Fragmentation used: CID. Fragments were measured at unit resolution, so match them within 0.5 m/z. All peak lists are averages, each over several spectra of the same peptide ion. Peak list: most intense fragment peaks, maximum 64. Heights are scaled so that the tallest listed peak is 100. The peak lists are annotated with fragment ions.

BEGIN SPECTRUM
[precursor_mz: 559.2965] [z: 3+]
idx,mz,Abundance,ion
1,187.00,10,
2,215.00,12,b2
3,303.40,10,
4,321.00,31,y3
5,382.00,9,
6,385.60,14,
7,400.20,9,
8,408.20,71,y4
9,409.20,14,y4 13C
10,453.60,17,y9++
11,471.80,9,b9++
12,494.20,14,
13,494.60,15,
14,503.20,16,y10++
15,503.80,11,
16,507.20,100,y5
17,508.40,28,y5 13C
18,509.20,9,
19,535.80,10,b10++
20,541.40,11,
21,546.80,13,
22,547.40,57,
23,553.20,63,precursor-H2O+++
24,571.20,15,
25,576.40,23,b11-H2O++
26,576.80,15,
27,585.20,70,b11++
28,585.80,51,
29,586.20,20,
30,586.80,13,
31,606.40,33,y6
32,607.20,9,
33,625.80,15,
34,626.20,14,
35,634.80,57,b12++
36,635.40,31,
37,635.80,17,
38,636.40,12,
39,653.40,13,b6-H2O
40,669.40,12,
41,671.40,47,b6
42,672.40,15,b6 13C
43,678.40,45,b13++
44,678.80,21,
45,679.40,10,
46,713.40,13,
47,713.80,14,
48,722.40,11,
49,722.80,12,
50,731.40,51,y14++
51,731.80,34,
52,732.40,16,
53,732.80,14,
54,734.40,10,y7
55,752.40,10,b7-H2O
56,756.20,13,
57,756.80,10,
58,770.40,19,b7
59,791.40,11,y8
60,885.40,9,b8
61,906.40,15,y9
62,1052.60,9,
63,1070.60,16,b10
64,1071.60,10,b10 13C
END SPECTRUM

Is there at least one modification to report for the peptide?
None to report.

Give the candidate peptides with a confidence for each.
#1 TIVEDIVDGQVVSSSK (prob. 0.99)

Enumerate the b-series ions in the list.
b2, b6, b7, b8, b9, b10, b11, b12 and b13.

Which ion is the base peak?
For m/z 507.20, the assignment is y5: the last 5 residues (VSSSK), charge 1+.

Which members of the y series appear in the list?
y3, y4, y5, y6, y7, y8, y9, y10 and y14.